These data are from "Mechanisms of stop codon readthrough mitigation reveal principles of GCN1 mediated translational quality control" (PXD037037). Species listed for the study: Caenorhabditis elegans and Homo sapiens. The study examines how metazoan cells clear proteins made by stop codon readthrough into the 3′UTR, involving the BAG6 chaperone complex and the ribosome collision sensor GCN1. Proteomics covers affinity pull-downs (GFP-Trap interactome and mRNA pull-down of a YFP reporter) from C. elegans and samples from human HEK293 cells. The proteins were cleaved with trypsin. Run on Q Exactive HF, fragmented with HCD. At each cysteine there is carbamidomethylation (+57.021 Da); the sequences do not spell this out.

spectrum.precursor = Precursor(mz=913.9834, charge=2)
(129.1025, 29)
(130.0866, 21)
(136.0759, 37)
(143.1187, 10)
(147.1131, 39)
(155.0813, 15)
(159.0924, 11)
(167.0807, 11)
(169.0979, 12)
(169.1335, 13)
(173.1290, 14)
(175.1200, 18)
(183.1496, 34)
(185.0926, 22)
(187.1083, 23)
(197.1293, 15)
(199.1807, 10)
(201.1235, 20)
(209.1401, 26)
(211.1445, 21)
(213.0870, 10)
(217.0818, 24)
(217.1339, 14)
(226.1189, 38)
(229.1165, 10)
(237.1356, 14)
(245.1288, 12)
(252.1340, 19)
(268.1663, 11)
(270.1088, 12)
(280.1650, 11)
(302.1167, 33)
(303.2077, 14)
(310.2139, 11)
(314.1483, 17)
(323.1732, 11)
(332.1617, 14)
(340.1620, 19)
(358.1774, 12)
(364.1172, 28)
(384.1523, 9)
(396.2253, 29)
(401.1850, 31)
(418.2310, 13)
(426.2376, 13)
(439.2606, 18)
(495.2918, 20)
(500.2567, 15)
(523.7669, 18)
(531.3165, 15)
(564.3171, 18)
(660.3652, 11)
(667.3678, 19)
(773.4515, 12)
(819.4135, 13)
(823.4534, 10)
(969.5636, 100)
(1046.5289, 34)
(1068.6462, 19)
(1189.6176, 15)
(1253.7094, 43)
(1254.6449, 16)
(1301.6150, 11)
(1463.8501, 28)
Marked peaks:
  147.1131 y1
  303.2077 y3
  418.2310 y4
  531.3165 y5
  660.3652 y6
  773.4515 y7
  969.5636 y9
  1068.6462 y10
  1253.7094 y12
  1463.8501 y14
  217.0818 b2
  364.1172 b3
  129.1025 y1-H2O
  130.0866 y1-NH3
  268.1663 PLG internal
  310.2139 PVL internal
  358.1774 M[Oxidation]PL internal
  396.2253 PLGQ internal
  495.2918 PLGQV internal
  667.3678 PVLEID internal
ID: SEM[Oxidation]PLGQVPVLEIDGVK
Probability correct: 99%
Mods: oxidation on M3 | Calculated mass: 1825.9496 Da | Precursor mass error: +1.5 ppm | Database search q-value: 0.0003 | Source protein: Probable glutathione S-transferase gst-36 (gst-36, Q09607) | Taxon: Caenorhabditis elegans | Order taken from the database: S1-E2, P4-L5, G6-Q7, P9-V10, G15-V16